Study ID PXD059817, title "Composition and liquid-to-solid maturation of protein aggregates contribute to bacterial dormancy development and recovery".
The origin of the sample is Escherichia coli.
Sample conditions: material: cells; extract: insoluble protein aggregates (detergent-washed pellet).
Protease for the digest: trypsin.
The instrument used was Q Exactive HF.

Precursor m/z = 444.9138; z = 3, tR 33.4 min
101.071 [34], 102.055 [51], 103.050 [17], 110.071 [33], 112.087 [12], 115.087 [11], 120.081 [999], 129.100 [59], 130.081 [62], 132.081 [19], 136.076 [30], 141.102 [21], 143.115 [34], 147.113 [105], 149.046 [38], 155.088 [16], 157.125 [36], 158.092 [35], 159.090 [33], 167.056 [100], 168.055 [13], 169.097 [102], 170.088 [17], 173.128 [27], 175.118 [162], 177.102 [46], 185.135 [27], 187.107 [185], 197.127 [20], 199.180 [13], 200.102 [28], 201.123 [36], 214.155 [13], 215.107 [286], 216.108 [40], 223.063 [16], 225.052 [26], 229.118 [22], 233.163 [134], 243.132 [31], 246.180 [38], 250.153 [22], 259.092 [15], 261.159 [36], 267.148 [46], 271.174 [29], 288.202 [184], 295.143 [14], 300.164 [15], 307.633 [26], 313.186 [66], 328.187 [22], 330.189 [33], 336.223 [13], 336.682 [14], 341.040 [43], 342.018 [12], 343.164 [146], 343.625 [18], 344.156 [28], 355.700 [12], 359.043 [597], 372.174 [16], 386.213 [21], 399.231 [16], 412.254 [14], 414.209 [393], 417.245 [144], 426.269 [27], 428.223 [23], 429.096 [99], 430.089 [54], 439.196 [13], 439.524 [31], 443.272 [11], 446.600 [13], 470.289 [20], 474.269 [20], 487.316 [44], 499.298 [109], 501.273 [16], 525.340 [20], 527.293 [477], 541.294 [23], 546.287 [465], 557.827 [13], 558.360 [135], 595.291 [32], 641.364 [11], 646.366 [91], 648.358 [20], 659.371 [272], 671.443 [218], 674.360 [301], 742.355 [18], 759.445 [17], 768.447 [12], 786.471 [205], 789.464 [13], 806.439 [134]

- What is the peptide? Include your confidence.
  RADAIFIEELR
Probability: 0.99
Other contenders: n/a

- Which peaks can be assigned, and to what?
  175.118 → y1 +R
288.202 → y2 +L
417.245 → y3 +E
546.287 → y4 +E
659.371 → y5 +I
330.189 → y5++
806.439 → y6 +F
414.209 → b4
527.293 → b5 +I
674.360 → b6 +F
158.092 → y1-NH3
271.174 → y2-NH3
399.231 → y3-H2O
641.364 → y5-H2O
386.213 → a4
499.298 → a5
646.366 → a6
233.163 → int(IF-CO)
243.132 → int(IE)
259.092 → int(EE)
261.159 → int(IF)
372.174 → int(IEE)
102.055 → imm. E
112.087 → imm. R-NH3
120.081 → imm. F

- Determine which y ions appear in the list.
  y1, y2, y3, y4, y5 and y6.